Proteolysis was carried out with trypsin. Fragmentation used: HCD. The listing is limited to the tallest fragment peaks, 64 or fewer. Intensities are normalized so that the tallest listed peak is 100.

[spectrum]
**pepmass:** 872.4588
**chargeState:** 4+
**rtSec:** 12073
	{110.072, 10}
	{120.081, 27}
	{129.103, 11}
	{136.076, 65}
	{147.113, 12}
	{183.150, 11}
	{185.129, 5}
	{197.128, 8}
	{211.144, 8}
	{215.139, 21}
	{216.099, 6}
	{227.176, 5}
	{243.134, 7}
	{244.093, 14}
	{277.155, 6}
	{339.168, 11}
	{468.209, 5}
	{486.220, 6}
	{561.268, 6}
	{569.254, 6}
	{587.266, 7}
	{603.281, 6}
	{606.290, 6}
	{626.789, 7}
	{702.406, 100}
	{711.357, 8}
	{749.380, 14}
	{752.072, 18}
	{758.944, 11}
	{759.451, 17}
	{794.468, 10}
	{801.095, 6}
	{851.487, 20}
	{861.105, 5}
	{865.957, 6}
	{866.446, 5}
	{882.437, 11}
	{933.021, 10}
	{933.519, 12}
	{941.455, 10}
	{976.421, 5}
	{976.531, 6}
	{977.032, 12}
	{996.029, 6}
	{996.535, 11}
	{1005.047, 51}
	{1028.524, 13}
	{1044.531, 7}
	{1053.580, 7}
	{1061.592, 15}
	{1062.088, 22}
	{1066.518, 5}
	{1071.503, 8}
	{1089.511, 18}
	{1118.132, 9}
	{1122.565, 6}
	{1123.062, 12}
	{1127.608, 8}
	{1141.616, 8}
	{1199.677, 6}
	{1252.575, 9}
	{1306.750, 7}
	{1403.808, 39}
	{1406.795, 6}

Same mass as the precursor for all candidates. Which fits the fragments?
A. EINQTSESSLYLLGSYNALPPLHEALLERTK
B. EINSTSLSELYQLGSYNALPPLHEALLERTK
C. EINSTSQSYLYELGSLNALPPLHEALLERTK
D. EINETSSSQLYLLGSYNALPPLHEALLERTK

Pick D, EINETSSSQLYLLGSYNALPPLHEALLERTK. Matches among the b and y ions: 17 for A, 12 for B, 8 for C and 19 for D.

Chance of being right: 99%
Explained peaks:
y1 147.113
y11 1306.750
y12 1403.808
y12++ 702.406
y13++ 758.944
y14++ 794.468
y15++ 851.487
y16++ 933.021
y17++ 976.531
y18++ 1005.047
y19++ 1061.592
y20++ 1118.132
y21++ 1199.677
b2 243.134
b4 486.220
b5 587.266
b9 976.421
b10 1089.511
b11 1252.575
y1-H2O 129.103
y18-H2O++ 996.029
y18-NH3++ 996.535
b3-H2O 339.168
b4-H2O 468.209
b5-H2O 569.254
b10-H2O 1071.503
a2 215.139
int LP-CO 183.150
int AL 185.129
int LP 211.144
int SQ 216.099
int LL 227.176
int NE 244.093
int LY 277.155
immonium H 110.072
immonium Y 136.076
y13++ iso1 759.451
y16++ iso1 933.519
y17++ iso1 977.032
y19++ iso1 1062.088